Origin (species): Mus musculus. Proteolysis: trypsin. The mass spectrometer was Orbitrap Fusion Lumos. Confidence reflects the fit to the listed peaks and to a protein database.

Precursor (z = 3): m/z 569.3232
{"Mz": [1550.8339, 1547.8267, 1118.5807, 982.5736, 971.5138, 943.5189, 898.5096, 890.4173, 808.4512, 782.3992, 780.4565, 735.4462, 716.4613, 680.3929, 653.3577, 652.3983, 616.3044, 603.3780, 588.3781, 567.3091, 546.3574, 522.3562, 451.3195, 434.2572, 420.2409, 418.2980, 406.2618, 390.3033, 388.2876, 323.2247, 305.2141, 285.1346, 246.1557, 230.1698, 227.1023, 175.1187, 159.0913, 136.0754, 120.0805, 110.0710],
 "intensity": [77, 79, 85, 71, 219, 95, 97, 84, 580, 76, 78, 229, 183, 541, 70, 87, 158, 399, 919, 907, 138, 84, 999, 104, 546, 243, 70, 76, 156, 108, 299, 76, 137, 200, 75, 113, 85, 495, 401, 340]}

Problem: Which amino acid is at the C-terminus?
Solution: Lysine, symbol K.

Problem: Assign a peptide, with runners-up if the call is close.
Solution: (+304.21)-N(+0.98)FIQYFHK(+304.21) (confidence 0.99)

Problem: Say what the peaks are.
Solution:
imm(H) 110.0710
imm(F) 120.0805
imm(Y) 136.0754
internal FH 285.1346
whole tag 305.2141
b1 420.2409
y1 451.3195
b2 567.3091
y2 588.3781
a3 652.3983
b3 680.3929
y3 735.4462
a4 780.4565
b4 808.4512
y4 898.5096
a5 943.5189
b5 971.5138
b6 1118.5807

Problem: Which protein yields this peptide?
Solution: Eukaryotic translation initiation factor 3 subunit L (Eif3l, Q8QZY1), residues 54 to 61.

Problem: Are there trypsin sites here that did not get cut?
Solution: No, none.

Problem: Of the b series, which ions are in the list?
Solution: b1, b2, b3, b4, b5 and b6.